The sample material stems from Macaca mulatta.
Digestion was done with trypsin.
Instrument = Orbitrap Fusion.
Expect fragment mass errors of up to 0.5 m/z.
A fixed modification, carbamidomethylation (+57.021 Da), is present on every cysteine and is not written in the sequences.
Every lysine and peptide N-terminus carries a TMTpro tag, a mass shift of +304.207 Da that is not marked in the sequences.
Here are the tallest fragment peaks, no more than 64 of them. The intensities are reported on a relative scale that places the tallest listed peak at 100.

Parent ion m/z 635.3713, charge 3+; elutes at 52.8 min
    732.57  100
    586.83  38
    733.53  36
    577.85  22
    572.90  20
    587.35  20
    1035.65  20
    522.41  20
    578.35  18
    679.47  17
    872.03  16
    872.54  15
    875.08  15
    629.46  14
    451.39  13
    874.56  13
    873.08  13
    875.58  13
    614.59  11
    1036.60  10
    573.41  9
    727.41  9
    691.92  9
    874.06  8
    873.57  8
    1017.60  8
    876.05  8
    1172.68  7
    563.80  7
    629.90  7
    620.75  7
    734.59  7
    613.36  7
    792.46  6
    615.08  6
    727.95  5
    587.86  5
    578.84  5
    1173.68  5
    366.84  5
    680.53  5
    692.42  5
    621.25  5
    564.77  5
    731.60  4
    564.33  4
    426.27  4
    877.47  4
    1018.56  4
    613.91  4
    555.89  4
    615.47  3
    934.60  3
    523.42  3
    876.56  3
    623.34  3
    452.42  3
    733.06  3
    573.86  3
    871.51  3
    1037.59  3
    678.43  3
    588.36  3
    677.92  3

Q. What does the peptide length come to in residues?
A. 12 residues.

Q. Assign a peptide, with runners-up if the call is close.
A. CITPTGTHPLAK (prob. 99%)

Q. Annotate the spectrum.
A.
y4²⁺: 366.84
y1: 451.39
y1 M+1: 452.42
y2: 522.41
y2 M+1: 523.42
b8-H2O²⁺: 577.85
b2: 578.35
b8²⁺: 586.83
y9²⁺: 613.36
parent-H2O³⁺: 629.46
b3: 679.47
b3 M+1: 680.53
b10²⁺: 691.92
b11²⁺: 727.41
y4: 732.57
b5: 877.47
b6: 934.60
b7-H2O: 1017.60
b7-H2O M+1: 1018.56
b7: 1035.65
b7 M+1: 1036.60
b8: 1172.68
b8 M+1: 1173.68

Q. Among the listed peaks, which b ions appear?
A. b2, b3, b5, b6, b7, b8, b10 and b11.

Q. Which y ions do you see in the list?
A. y1, y2, y4 and y9.

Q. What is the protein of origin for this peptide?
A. Progranulin (GRN, F7HAN1), residues 178 to 189 (not unique: other genes encoding it, 1).

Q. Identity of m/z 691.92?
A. m/z 691.92: b10²⁺, the first 10 residues (CITPTGTHPL), charge 2+.